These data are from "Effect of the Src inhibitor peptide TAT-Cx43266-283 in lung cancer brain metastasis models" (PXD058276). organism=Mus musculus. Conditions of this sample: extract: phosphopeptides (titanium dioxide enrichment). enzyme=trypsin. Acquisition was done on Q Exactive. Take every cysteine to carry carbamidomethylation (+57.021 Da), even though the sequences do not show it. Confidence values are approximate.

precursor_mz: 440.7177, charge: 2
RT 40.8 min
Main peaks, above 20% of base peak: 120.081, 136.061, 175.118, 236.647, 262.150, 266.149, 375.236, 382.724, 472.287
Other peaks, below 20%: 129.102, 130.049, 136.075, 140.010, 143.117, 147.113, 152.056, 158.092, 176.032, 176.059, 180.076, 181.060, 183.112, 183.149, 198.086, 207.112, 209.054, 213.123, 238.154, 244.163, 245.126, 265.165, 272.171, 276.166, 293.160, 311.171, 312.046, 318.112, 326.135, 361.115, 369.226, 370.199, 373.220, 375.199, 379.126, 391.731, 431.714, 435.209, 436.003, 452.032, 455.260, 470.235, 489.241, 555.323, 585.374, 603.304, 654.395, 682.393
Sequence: QS(ph)LPLSR, very high
Modifications: phosphorylation on S2
Theoretical neutral mass: 879.4215 Da
Precursor mass error: -0.8 ppm
Explained intensity: 48%
Protein match: SRC kinase signaling inhibitor 1 (Srcin1, Q9QWI6)
Protein positions: 232-238
Taxon: Mus musculus
Measured neutral mass: 879.421 Da
Order not fixed by the main ion series: Q1-S2
Fragment ions:
- 158.092: y1-NH3
- 175.118: y1
- 198.086: b2-H3PO4
- 236.647: y4^2
- 245.126: y2-NH3
- 262.150: y2
- 311.171: b3-H3PO4
- 375.236: y3
- 391.731: precursor-H3PO4^2
- 431.714: precursor-H2O^2
- 455.260: y4-NH3
- 472.287: y4
- 585.374: y5
- 654.395: y6-H3PO4